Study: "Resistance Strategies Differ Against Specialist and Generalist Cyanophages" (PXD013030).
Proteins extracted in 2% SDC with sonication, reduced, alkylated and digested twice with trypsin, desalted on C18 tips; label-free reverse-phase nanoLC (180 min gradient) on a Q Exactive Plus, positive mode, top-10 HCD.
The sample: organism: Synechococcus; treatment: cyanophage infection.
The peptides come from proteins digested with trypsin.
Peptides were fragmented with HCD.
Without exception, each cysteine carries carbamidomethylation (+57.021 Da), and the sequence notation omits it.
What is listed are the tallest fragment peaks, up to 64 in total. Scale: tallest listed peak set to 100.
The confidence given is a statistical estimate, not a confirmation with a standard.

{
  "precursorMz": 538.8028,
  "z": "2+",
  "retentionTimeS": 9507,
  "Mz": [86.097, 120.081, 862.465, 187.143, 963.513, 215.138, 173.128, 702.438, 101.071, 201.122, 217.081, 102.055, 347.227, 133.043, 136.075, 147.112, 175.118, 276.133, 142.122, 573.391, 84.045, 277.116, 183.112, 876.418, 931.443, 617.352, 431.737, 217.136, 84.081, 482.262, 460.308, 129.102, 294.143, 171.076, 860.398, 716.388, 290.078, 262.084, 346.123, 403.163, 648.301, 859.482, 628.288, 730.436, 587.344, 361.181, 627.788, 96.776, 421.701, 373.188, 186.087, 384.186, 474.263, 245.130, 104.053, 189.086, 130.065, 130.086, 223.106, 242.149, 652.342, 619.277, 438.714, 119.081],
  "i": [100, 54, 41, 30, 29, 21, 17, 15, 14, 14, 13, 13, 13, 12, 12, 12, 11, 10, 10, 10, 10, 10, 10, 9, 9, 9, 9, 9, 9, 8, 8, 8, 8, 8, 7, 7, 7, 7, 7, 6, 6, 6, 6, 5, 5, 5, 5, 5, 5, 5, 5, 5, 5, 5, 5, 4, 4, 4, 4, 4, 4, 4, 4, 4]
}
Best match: ITCELLSLK
Confidence: 0.99
Modifications: only the fixed ones
Molecular formula: C47H85N11O15S
Precursor error: -3.4 ppm
Explained intensity: 57%
Cleavages seen: 7 of 8
Measured neutral mass: 1075.591 Da
Stretches of unproven order: S7-L8
Fragment matches: imm E-18 (84.045); imm K-17 (84.081); imm L/I (86.097); imm E (102.055); y1-18 (129.102); y1-17 (130.086); imm C(cam) (133.043); y1 (147.112); internal LS-28 (173.128); internal LS-18 (183.112); a2 (187.143); internal LS (201.122); b2 (215.138); internal TC (262.084); internal CE (290.078); y3 (347.227); internal CEL (403.163); y7(2+) (431.737); y4 (460.308); y8(2+) (482.262); y5 (573.391); y6 (702.438); y7 (862.465); y8 (963.513)